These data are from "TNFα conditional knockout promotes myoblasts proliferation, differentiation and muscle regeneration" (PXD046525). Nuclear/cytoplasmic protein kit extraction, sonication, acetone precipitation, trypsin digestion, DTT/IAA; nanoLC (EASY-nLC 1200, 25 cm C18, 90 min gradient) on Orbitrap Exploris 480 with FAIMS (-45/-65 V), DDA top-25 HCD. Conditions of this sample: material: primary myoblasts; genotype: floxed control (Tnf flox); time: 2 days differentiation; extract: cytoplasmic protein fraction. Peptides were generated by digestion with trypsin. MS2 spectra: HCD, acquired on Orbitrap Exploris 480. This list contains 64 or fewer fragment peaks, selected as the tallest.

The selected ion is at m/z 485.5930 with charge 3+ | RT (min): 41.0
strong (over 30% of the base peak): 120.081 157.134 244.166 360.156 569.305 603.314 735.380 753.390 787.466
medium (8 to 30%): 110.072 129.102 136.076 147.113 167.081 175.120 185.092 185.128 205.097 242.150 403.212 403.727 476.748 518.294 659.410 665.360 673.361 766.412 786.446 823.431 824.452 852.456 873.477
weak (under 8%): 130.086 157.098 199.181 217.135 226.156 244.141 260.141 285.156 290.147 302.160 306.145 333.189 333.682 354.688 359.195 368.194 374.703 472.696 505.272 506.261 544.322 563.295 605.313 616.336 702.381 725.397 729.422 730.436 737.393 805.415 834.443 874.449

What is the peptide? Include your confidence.
SRPIDPSVPFDPK (prob. 0.99)

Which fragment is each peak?
y1 = 147.113; y2 = 244.166; y3 = 359.195; y4 = 506.261; y5 = 603.314; y5++ = 302.160; y6 = 702.381; b2 = 244.141; b5 = 569.305; b5++ = 285.156; b6++ = 333.682; b7 = 753.390; b8 = 852.456; y1-H2O = 129.102; y1-NH3 = 130.086; y2-H2O = 226.156; b7-H2O = 735.380; b7-H2O++ = 368.194; b8-H2O = 834.443; a7 = 725.397; int PS-CO = 157.098; int PS-H2O = 167.081; int PS = 185.092; int PFD = 360.156; F immonium = 120.081
Likely also present: FGTFGGLGSK, charge 2, m/z 485.75; its peaks: b2 = 205.097; b3 = 306.145; y6 = 518.294; y7 = 665.360; y8 = 766.412; y9 = 823.431